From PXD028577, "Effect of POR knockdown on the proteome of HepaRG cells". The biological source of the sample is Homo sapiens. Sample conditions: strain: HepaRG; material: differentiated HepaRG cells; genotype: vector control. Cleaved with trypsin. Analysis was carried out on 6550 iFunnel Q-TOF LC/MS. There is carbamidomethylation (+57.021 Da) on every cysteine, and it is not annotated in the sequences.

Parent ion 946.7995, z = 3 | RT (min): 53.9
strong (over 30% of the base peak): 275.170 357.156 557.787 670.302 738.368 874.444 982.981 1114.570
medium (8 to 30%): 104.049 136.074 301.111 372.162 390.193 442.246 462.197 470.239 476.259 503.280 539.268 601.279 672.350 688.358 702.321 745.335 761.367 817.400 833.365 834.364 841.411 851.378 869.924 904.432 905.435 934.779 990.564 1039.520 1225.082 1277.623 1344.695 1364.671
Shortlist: {"QEFGWLIPMQLMSYPLSEGQLDQK": 0.99}
PTMs: none; Molecular formula: C129H196N30O38S2; Calculated monoisotopic mass: 2837.3768 Da; Explained intensity: 65%; Bonds covered: 12 of 23; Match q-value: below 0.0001; Organism: Homo sapiens; Precursor neutral mass: 2837.377 Da
Peak annotations: 874.444 -> b7; 1114.570 -> y10; 982.981 -> y17++; 557.787 -> y10++; 275.170 -> y2; 357.156 -> internal PMQ; 688.358 -> y6; 470.239 -> internal IPMQ; 1039.520 -> y18++; 817.400 -> y7; 601.279 -> internal PMQLM; 1364.671 -> y12; 136.074 -> Imm-Y; 390.193 -> y3; 1277.623 -> y11; 904.432 -> y8; 462.197 -> b4; 761.367 -> b6; 503.280 -> y4